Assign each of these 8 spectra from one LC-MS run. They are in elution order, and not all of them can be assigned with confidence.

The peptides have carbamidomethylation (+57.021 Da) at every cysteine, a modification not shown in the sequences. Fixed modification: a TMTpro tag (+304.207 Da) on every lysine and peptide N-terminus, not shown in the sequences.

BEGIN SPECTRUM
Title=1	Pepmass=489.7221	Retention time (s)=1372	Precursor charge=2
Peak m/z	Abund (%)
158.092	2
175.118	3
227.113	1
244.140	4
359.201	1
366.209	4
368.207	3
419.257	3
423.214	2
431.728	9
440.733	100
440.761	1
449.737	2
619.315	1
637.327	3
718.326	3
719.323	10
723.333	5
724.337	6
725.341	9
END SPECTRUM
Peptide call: none found

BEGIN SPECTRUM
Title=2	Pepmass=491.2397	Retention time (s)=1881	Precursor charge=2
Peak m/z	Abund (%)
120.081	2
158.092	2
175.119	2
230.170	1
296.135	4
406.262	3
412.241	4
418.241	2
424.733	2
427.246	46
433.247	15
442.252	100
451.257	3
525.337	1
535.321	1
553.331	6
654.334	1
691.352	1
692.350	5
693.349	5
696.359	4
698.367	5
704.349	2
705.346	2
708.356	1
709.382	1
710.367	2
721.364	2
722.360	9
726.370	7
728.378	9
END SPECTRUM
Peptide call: no peptide assigned

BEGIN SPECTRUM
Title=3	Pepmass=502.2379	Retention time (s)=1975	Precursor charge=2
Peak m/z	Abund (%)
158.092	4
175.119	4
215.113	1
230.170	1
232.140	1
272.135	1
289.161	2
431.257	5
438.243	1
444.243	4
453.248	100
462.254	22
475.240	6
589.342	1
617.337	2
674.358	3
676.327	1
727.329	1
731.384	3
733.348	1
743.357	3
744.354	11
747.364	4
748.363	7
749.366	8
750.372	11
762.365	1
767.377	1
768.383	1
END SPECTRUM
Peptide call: unidentified

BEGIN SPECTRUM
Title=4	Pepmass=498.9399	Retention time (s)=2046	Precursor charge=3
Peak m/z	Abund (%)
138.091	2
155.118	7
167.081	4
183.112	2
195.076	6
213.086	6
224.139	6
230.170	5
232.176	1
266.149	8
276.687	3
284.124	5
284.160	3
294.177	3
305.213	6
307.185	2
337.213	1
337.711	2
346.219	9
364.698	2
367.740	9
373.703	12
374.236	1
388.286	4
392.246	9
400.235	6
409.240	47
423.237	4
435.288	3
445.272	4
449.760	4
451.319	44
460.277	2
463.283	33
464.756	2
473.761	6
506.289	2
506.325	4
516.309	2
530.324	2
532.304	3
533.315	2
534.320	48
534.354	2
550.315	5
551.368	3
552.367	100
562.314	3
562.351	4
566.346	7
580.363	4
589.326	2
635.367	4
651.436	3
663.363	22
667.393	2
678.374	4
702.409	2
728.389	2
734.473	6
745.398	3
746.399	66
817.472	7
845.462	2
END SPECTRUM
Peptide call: SAAET[+79.9663]VTK (98%)
Assigned peaks:
552.367 y2
746.399 b5-H3PO4
534.320 b3
451.319 y1
463.283 b2
663.363 b4
367.740 y4-H3PO4++
392.246 b1
305.213 intact tag
734.473 y4-H3PO4
506.325 a3
635.367 a4
445.272 b2-H2O
435.288 a2
651.436 y3
276.687 y2++
845.462 b6-H3PO4
516.309 b3-H2O
534.354 y2-H2O

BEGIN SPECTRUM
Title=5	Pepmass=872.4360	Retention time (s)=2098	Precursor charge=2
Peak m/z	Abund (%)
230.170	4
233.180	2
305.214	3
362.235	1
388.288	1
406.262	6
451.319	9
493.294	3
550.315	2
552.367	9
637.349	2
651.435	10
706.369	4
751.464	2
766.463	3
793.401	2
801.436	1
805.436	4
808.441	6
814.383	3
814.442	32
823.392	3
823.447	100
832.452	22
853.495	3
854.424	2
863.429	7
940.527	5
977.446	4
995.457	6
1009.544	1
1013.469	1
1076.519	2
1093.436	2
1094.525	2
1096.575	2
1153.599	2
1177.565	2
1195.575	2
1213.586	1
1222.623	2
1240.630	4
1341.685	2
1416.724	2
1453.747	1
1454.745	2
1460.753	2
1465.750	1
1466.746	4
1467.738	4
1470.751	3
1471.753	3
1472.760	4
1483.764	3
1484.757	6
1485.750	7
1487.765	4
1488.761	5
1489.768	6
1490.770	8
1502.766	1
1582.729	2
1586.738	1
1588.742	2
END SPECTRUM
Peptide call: TSGSS[+79.9663]SSDVTK (95%)
Assigned peaks:
823.447 parent-H3PO4++
651.435 y3
552.367 y2
451.319 y1
863.429 parent-H2O++
406.262 b1
995.457 b8-H3PO4
940.527 y6
706.369 b5-H3PO4
1240.630 y10-H3PO4
305.214 intact tag
493.294 b2
853.495 y5
766.463 y4
1094.525 b9-H3PO4
1195.575 b10-H3PO4
550.315 b3
637.349 b4
1153.599 y9-H3PO4
1093.436 b8
793.401 b6-H3PO4
1096.575 y8-H3PO4
1009.544 y7-H3PO4

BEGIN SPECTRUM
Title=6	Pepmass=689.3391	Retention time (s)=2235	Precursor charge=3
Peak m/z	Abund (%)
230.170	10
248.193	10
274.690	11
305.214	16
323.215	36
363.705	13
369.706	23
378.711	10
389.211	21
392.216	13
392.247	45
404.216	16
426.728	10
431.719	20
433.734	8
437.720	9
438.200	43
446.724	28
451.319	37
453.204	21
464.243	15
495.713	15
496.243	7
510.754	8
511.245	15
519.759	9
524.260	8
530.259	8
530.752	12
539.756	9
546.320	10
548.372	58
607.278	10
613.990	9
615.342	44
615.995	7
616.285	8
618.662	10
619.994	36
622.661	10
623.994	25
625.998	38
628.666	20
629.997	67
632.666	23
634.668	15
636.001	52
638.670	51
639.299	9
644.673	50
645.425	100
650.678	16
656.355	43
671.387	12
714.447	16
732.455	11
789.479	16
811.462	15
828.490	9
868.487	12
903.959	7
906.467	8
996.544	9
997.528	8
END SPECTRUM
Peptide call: unknown

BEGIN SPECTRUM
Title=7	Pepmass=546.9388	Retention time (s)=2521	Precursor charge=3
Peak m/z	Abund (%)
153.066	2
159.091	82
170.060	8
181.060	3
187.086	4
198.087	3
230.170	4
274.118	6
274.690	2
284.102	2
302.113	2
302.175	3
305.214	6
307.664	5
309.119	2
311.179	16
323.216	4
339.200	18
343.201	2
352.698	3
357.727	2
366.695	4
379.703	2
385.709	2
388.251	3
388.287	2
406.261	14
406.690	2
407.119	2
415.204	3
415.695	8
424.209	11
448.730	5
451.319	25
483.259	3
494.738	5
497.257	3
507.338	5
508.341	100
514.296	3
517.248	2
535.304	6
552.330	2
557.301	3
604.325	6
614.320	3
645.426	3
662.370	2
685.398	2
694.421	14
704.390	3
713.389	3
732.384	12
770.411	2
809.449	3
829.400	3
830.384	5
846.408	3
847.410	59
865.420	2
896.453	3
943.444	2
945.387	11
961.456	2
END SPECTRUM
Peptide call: QT[+79.9663]ESDWGK (55%); else QTES[+79.9663]DWGK (15%)
Assigned peaks (first sequence):
508.341 y2
159.091 imm W
847.410 b5-H3PO4
451.319 y1
339.200 y3-NH3++
694.421 y3
732.384 b4-H3PO4
945.387 b5
274.118 int(DW-CO)
305.214 intact tag
809.449 y4
302.113 int(DW)

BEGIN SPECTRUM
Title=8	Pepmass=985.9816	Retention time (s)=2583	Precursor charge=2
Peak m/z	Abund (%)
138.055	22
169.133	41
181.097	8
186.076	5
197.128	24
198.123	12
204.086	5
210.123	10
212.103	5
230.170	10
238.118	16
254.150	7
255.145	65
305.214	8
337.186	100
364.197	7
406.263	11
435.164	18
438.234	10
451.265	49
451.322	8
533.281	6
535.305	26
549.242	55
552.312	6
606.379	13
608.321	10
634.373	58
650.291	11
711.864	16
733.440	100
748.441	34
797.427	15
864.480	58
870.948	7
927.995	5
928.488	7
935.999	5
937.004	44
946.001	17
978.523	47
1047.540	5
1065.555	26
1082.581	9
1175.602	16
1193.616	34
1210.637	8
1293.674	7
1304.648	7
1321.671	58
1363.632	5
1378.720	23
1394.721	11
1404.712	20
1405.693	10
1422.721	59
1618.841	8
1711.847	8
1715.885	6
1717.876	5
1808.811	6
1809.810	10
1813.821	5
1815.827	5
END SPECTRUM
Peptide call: unassigned

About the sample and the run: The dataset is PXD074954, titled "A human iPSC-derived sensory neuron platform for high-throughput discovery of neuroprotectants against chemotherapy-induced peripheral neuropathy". The sample was obtained from Homo sapiens. SDS lysis, reduction/alkylation, methanol/chloroform precipitation, Lys-C/trypsin digestion, Fe-NTA phosphopeptide enrichment, TMTpro 18plex labelling, high-pH reversed-phase fractionation into 24 fractions, LC-MS/MS on Orbitrap Ascend. Sample conditions: run type: fraction series; extract: Fe-NTA phosphopeptide enrichment; fraction: 4. Protease used: trypsin. Fragment spectra were generated by HCD and measured on Orbitrap Ascend.